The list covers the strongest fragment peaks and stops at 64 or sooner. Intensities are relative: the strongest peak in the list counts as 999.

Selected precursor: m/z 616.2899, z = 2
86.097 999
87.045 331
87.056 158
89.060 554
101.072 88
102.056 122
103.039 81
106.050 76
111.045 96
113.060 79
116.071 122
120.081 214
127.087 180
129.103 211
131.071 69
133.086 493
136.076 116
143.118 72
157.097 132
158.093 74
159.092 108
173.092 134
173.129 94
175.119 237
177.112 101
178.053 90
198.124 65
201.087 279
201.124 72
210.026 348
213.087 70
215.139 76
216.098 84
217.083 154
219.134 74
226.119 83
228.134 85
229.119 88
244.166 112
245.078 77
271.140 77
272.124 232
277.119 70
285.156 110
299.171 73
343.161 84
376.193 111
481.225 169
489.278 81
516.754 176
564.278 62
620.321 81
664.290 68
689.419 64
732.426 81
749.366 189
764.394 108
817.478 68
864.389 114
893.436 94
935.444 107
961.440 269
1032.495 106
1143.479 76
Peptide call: VGNPDEMLSNR
P(correct): 0.99
Error: -0.8 ppm
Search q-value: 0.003
Explained peaks:
86.097 999 immonium L/I
87.045 331 ?
87.056 158 immonium N
89.060 554 ?
101.072 88 ?
102.056 122 immonium E
103.039 81 ?
106.050 76 ?
111.045 96 ?
113.060 79 ?
116.071 122 ?
120.081 214 ?
127.087 180 ?
129.103 211 a2
131.071 69 ?
133.086 493 ?
136.076 116 ?
143.118 72 ?
157.097 132 b2
158.093 74 y1-NH3
159.092 108 ?
173.092 134 ?
173.129 94 ?
175.119 237 y1
177.112 101 ?
178.053 90 ?
198.124 65 ?
201.087 279 ?
201.124 72 ?
210.026 348 ?
213.087 70 ?
215.139 76 ?
216.098 84 ?
217.083 154 ?
219.134 74 ?
226.119 83 ?
228.134 85 ?
229.119 88 ?
244.166 112 ?
245.078 77 ?
271.140 77 b3
272.124 232 ?
277.119 70 ?
285.156 110 ?
299.171 73 ?
343.161 84 ?
376.193 111 y3
481.225 169 y8(2+)
489.278 81 y4
516.754 176 ?
564.278 62 ?
620.321 81 y5
664.290 68 ?
689.419 64 ?
732.426 81 ?
749.366 189 y6
764.394 108 ?
817.478 68 ?
864.389 114 y7
893.436 94 ?
935.444 107 ?
961.440 269 y8
1032.495 106 ?
1143.479 76 ?

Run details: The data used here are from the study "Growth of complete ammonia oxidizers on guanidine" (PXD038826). Species of origin: Candidatus Nitrospira inopinata. Proteolysis was carried out with trypsin. Acquired on Q Exactive HF with HCD.